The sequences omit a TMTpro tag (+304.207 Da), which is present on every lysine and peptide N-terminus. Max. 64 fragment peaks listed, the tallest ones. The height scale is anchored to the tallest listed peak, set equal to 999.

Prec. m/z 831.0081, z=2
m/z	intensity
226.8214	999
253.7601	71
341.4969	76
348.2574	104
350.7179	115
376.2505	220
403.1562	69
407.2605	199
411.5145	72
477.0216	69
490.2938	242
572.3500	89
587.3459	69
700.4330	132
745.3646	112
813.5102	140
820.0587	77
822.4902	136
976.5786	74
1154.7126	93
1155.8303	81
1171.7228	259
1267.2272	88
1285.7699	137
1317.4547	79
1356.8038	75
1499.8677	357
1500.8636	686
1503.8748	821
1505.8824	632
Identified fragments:
mz,ion
348.2574,a1
376.2505,b1
490.2938,b2
572.3500,y5
587.3459,b3
700.4330,b4
813.5102,b5
822.4902,precursor-17^2+
976.5786,b6
1171.7228,y10
1285.7699,y11
Call: ANPLLYLINGLR (high, 99%)
PTMs: only the fixed ones
Formula: C71[13C]7H130N18[15N]2O19
Theoretical neutral mass: 1659.9997 Da
Taxon: Bdellovibrio bacteriovorus
Observed mass: 1660.002 Da

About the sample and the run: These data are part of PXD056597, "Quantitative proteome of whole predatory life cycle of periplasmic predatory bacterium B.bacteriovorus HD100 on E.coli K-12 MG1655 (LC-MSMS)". Source species: Bdellovibrio bacteriovorus HD100. Experimental condition: strain: HD100 and K-12 MG1655; material: cell pellet; genotype: wild type; medium: Ca/HEPES buffer. Enzyme: trypsin. Measured on Orbitrap Fusion Lumos.